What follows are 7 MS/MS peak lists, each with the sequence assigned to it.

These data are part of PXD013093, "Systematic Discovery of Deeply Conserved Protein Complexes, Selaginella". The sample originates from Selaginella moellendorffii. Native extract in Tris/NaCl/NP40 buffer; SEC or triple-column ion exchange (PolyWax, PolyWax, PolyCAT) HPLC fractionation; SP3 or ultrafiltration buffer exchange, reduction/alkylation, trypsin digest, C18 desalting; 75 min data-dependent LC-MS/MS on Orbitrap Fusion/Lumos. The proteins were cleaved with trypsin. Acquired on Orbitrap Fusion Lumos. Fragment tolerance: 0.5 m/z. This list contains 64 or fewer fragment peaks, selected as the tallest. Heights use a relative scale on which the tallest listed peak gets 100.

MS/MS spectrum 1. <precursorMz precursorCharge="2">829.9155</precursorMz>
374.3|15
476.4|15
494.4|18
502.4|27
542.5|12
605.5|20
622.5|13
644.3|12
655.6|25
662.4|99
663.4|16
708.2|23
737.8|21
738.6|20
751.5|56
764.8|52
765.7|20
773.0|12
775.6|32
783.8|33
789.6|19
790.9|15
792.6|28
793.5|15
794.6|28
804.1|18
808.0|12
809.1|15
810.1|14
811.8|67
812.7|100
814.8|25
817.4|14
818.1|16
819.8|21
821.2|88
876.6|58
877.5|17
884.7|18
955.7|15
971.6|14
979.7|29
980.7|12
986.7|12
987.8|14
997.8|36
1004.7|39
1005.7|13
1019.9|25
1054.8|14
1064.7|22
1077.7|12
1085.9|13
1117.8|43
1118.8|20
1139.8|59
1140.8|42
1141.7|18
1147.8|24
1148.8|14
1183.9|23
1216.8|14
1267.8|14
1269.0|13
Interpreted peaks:
* 476.4 = y4
* 605.5 = y5
* 662.4 = y6
* 775.6 = y7
* 876.6 = y8
* 1004.7 = y9
* 1117.8 = y10
* 1216.8 = y11
* 542.5 = b5
* 655.6 = b6
* 783.8 = b7
* 884.7 = b8
* 997.8 = b9
* 1054.8 = b10
* 1183.9 = b11
* 986.7 = y9-H2O
* 979.7 = b9-H2O
* 821.2 = precursor-H2O^2
* 663.4 = y6 M+1
* 877.5 = y8 M+1
* 1005.7 = y9 M+1
* 1118.8 = y10 M+1
Putative peptide: LAEEVLQTLGEGDER, probability 99%

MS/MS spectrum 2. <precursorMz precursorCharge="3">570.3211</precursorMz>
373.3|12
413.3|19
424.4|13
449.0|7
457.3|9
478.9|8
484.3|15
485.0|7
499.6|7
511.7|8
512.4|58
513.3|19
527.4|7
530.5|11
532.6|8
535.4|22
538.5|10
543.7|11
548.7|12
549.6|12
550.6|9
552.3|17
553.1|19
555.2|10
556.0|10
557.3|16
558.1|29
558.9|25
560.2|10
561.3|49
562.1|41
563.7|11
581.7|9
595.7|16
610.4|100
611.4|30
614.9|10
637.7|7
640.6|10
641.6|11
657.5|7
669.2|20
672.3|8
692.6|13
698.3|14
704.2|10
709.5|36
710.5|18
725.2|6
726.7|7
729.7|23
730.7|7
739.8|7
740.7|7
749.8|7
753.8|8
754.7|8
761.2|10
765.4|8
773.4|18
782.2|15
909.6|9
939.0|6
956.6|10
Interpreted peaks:
* 373.3 = y3
* 657.5 = y5
* 956.6 = y8
* 535.4 = y9^2
* 527.4 = b5
* 595.7 = b11^2
* 669.2 = b12^2
* 782.2 = b14^2
Putative peptide: RGIISLLGQNHFPEK, probability 90%

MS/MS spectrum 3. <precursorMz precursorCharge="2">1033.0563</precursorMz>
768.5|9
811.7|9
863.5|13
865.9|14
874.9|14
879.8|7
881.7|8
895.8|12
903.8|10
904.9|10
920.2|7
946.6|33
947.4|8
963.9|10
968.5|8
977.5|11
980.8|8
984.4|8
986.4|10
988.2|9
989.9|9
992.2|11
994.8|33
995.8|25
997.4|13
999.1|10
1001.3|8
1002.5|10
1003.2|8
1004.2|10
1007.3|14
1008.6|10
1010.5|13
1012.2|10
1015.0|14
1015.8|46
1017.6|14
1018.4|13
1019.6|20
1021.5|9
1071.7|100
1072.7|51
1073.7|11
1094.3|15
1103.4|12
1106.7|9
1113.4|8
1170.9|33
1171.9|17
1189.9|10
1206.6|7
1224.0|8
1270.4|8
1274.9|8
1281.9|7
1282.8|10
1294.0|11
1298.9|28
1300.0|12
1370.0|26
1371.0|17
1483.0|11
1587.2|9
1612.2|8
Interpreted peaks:
* 1071.7 = y9
* 1170.9 = y10
* 1298.9 = y11
* 1370.0 = y12
* 1483.0 = y13
* 1612.2 = y14
* 895.8 = b8
* 994.8 = b9
* 1281.9 = y11-NH3
* 995.8 = b9 M+1
* 1072.7 = y9 M+1
* 1171.9 = y10 M+1
* 1300.0 = y11 M+1
* 1371.0 = y12 M+1
Putative peptide: VQLLEIAQVPEEHVGEFK, probability 90%

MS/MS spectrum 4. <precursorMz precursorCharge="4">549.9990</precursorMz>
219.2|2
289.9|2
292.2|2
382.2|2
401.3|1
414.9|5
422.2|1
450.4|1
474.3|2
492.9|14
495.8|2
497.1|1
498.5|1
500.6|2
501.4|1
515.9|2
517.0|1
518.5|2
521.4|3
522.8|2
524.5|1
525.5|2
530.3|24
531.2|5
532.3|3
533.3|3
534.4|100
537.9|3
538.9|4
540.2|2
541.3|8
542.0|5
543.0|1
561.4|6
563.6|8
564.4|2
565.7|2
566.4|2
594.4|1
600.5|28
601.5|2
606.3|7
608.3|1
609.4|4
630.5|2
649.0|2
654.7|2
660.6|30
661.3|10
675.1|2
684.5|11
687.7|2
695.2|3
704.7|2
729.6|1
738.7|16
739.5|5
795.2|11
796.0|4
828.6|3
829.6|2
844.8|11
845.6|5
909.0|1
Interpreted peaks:
* 630.5 = y10^2
* 738.7 = y12^2
* 492.9 = y12^3
* 795.2 = y13^2
* 530.3 = y13^3
* 844.8 = y14^2
* 563.6 = y14^3
* 660.6 = y16^3
* 684.5 = y17^3
* 382.2 = b3
* 609.4 = b5
* 534.4 = b9^2
Putative peptide: M(ox)AYQVLSEEHGQTEEHHR, probability 99%

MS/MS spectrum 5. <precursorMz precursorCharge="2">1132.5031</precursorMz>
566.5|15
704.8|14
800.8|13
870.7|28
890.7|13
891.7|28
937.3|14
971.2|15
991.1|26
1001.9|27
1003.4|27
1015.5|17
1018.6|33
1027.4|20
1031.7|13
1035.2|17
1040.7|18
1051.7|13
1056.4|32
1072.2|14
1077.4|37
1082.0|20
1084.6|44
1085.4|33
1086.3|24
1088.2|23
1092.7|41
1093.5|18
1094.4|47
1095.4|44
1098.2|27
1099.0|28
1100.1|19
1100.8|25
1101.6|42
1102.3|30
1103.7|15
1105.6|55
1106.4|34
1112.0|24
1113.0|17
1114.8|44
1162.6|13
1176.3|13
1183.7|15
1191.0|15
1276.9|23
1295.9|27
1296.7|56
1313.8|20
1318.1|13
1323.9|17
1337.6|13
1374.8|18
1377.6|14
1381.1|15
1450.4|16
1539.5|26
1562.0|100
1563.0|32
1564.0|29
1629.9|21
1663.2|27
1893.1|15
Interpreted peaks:
* 890.7 = y8
* 1018.6 = y9
* 1276.9 = y11
* 1562.0 = y14
* 1663.2 = y15
* 1893.1 = y17
* 800.8 = b7
* 1374.8 = b12
* 1629.9 = b15
* 1563.0 = y14 M+1
Putative peptide: EELTETPSTEEQPASTEEEK, probability 99%

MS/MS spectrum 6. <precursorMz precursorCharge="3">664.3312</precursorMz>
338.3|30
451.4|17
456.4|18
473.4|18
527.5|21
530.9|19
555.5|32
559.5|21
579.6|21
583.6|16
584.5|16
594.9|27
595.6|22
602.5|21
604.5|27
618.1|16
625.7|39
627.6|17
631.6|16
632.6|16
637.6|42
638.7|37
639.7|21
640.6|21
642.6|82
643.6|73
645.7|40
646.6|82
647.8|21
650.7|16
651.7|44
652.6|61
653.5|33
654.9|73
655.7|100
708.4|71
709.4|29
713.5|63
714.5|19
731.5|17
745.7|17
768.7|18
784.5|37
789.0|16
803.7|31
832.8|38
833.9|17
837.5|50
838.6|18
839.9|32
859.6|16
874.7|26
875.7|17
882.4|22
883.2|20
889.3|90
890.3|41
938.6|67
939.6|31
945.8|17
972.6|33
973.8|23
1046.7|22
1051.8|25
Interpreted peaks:
* 555.5 = y5
* 642.6 = y6
* 713.5 = y7
* 784.5 = y8
* 1046.7 = y10
* 594.9 = y12^2
* 651.7 = y13^2
* 803.7 = b7
* 874.7 = b8
* 945.8 = b9
* 473.4 = b9^2
* 530.9 = b10^2
* 604.5 = b11^2
* 559.5 = y11^2 or b5-H2O
* 714.5 = y7 M+1
* 875.7 = b8 M+1
Putative peptide: YKDGILLAADM(ox)AASYGSTK, probability 99%

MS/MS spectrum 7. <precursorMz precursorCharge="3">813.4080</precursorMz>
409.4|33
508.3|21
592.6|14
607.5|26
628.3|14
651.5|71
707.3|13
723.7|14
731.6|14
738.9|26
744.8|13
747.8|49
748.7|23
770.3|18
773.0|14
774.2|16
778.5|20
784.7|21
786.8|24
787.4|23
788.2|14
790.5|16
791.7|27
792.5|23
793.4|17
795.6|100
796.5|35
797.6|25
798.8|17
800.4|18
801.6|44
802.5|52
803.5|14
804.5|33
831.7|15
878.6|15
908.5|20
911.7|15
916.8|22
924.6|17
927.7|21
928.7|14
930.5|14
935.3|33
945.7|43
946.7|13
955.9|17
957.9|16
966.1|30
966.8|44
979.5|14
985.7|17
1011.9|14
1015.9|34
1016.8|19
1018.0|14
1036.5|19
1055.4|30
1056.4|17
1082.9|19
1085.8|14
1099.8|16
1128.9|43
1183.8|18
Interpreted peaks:
* 409.4 = y3
* 508.3 = y4
* 607.5 = y5
* 1183.8 = y10
* 592.6 = y10^2
* 747.8 = y14^2
* 804.5 = y15^2
* 935.3 = y17^2
* 831.7 = b7
* 945.7 = b8
* 916.8 = b17^2
* 966.1 = b18^2
* 1015.9 = b19^2
* 927.7 = b8-H2O
* 928.7 = b8-H2O M+1
* 946.7 = b8 M+1
Putative peptide: QIQSLNFNPGGVTSM(ox)LQVVDM(ox)K, probability 90%